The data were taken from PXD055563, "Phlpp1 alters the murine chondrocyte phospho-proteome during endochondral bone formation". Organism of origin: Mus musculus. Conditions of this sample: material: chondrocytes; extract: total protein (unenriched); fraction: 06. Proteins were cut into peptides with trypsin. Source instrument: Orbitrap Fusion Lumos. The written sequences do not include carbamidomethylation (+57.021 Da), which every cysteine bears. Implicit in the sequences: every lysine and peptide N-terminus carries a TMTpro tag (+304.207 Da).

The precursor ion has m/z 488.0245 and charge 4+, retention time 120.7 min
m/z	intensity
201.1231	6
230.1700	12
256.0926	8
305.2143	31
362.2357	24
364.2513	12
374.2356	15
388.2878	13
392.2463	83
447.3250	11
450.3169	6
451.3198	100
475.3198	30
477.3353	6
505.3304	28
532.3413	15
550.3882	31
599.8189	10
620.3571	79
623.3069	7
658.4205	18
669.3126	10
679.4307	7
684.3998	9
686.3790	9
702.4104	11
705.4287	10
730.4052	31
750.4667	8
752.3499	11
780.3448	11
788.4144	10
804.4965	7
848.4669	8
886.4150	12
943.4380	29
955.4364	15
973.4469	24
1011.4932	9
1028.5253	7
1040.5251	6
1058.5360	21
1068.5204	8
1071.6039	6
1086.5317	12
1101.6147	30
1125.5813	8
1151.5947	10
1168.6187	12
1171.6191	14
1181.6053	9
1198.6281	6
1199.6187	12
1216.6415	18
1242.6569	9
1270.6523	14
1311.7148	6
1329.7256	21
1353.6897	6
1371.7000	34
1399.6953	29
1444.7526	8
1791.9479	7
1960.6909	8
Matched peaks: y1 +K 451.32 | y2 +V 550.39 | y3 +E 679.43 | y4 +A 750.47 | y7++ +SII 532.34 | y8 +D[Cation:Ca] 1216.64 | y9 +L 1329.73 | y10 +D 1444.75 | b1 +S 392.25 | b2 +L 505.33 | b3 +D 620.36 | b5 +LD[Cation:Ca] 886.42 | b6 +S 973.45 | b7 +I 1086.53 | b8 +I 1199.62 | b9 +A 1270.65 | b10 +E 1399.70 | y8-H2O 1198.63 | y8-H2O++ 599.82 | y9-H2O 1311.71 | b6-H2O 955.44 | b7-H2O 1068.52 | b8-H2O 1181.61 | a1 364.25 | a2 477.34 | a7 1058.54 | a8 1171.62 | a9 1242.66 | a10 1371.70 | int. SI 201.12 | tag ion 305.21
Proposed sequence: SLDLDSIIAEVK + a calcium ion in place of two protons (+37.947 Da) (site open)
Reliability: strong
Measured neutral mass: 1948.069 Da